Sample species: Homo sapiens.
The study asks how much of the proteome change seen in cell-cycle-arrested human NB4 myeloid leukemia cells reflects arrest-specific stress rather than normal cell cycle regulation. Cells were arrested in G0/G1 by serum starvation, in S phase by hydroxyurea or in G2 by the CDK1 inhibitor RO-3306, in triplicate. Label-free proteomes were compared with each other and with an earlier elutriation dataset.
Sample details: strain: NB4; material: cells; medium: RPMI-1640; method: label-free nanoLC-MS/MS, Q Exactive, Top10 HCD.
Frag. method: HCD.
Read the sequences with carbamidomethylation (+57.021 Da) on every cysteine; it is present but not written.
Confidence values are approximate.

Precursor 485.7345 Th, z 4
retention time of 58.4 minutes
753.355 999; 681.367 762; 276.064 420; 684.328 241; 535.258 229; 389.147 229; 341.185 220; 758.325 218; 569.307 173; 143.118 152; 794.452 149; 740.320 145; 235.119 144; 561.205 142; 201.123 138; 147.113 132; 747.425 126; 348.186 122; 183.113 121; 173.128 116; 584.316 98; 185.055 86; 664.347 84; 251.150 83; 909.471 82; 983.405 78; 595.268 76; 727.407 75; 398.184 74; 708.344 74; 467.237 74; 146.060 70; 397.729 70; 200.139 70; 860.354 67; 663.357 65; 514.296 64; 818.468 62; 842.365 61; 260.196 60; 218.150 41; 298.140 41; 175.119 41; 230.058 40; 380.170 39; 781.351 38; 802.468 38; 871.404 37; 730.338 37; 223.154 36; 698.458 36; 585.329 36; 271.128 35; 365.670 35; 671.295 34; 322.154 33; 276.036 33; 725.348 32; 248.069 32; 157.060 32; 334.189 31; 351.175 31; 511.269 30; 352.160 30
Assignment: YPHLCSICDLPVHSNK (prob. 0.99)
Modifications: only the fixed ones; Explained intensity: 43%; Protein match: Matrin-3 (MATR3, P43243); Species: Homo sapiens; Order not fixed by the main ion series: Y1-H3, V12-H13, S14-N15
Labelled peaks: 147.113 y1, 334.189 internal PVH, 341.185 y6²⁺, 348.186 y3, 380.170 b3-H2O, 389.147 internal ICD, 397.729 y7²⁺, 398.184 b3, 467.237 y4-H2O, 511.269 b4, 535.258 y9²⁺, 584.316 y5, 595.268 internal PHLCS, 663.357 y6-H2O, 664.347 y6-NH3, 671.295 b5, 681.367 y6, 708.344 internal PHLCSI, 730.338 a6, 740.320 b6-H2O, 758.325 b6, 794.452 y7, 871.404 b7, 909.471 y8